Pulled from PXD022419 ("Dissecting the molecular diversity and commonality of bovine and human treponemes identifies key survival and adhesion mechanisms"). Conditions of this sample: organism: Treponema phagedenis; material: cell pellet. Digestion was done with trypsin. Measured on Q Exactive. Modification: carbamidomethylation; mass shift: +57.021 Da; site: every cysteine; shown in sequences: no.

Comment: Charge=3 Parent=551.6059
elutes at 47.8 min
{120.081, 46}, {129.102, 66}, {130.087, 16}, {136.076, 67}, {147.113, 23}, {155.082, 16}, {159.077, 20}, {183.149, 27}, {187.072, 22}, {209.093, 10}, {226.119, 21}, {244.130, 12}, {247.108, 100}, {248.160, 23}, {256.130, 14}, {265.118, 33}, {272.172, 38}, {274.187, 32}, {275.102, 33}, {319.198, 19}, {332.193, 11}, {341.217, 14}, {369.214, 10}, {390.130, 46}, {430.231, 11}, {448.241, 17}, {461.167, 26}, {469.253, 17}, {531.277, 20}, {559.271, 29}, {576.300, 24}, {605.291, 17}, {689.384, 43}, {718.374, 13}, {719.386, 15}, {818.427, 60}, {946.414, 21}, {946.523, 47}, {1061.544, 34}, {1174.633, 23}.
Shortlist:
#1 EYDALDKEIQEATK (high, 99%)
Mods: none
Chemical formula: C71H113N17O28
Precursor error: +1.1 ppm
Intensity explained: 65%
Cleavages seen: 10 of 13
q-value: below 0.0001
Neutral mass: 1651.796 Da
Order not fixed by the main ion series: E1-A4
Fragment matches: 129.102 = y1-H2O, 130.087 = y1-NH3, 136.076 = Y immonium, 147.113 = y1, 159.077 = int(DA-CO), 187.072 = int(DA), 244.130 = int(DK), 248.160 = y2, 265.118 = a2, 275.102 = b2-H2O, 319.198 = y3, 390.130 = b3-H2O, 430.231 = y4-H2O, 448.241 = y4, 461.167 = b4-H2O, 531.277 = y9++, 559.271 = y5-NH3, 576.300 = y5, 689.384 = y6, 818.427 = y7, 946.414 = b8-H2O, 946.523 = y8, 1061.544 = y9, 1174.633 = y10